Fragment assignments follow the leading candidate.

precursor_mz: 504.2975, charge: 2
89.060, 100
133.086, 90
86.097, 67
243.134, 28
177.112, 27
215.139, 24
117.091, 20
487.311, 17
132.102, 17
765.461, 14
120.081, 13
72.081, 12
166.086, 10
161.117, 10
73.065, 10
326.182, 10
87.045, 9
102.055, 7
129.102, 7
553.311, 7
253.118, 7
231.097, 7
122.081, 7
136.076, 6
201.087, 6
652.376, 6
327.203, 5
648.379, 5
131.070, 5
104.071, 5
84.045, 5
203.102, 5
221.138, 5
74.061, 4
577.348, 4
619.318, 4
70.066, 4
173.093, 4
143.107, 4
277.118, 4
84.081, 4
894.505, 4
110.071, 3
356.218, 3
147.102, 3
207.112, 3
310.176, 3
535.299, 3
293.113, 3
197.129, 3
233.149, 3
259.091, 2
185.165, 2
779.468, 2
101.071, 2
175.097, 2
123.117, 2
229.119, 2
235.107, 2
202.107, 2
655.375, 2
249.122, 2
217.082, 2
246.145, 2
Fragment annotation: 86.10: L/I immonium, 243.13: b2, 215.14: a2, 765.46: y7, 72.08: V immonium, 326.18: y3, 102.06: E immonium, 553.31: y5, 652.38: y6, 327.20: internal LVN, 84.05: E-H2O immonium, 894.51: y8, 110.07: H immonium, 356.22: b3
Peptide candidates:
#1 LELVNIHAV	95%
Formula: C46H78N12O13; Matched intensity: 29%; Protein: Endoplasmic reticulum membrane-associated RNA degradation protein (ERMARD, Q5T6L9); Position in protein: 597-605; Organism: Homo sapiens; Residues whose order the peaks leave open: N5-I6, H7-V9

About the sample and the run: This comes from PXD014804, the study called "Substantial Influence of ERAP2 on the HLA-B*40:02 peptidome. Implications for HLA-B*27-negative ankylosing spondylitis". In terms of species, the sample is from Homo sapiens. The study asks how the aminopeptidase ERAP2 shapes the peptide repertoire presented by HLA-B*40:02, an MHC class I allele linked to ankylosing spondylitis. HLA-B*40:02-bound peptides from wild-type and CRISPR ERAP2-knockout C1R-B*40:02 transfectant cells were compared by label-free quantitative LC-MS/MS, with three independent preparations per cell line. Recorded for this sample: strain: HMy2.C1R transfected with HLA-B*40:02; material: B lymphoblastoid cells; extract: HLA class I-bound peptides (W6/32 immunoaffinity, acid elution). The peptides were analyzed without enzymatic digestion. The measurements used Q Exactive as the mass spectrometer and HCD for fragmentation.